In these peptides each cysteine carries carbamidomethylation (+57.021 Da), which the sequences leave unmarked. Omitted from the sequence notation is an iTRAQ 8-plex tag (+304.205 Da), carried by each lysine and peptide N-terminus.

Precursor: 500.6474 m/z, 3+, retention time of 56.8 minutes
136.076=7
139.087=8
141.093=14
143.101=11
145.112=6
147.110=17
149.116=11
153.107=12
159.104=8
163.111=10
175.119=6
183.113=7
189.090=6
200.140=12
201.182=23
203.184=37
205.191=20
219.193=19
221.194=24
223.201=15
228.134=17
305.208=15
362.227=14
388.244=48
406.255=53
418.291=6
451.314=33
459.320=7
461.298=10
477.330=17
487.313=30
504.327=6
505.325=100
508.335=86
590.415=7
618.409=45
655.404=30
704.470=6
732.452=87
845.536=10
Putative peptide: TVINLFGK
Confidence: near certain
Other contenders: n/a
Modifications: only the fixed ones
Explained intensity: 60%
Observed mass: 1498.920 Da
Cleavage: one end was not made by the enzyme
Stretches of unproven order: none
Assigned peaks:
- b2, 505.33
- b4, 732.45
- y2, 508.34
- b1, 406.26
- b3, 618.41
- y1, 451.31
- y3, 655.40
- b2-H2O, 487.31
- a2, 477.33
- internal-IN, 228.13
- whole tag, 305.21
- internal-IN-CO, 200.14
- b5, 845.54
- a3, 590.42

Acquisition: Sampled organism(s): Sus scrofa domesticus. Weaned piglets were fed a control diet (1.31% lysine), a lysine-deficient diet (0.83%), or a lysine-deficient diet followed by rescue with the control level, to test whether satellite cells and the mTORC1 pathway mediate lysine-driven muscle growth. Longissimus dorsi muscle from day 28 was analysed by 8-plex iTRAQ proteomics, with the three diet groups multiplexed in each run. Proteins were digested with trypsin. Fragment spectra were generated by HCD and measured on Orbitrap Fusion.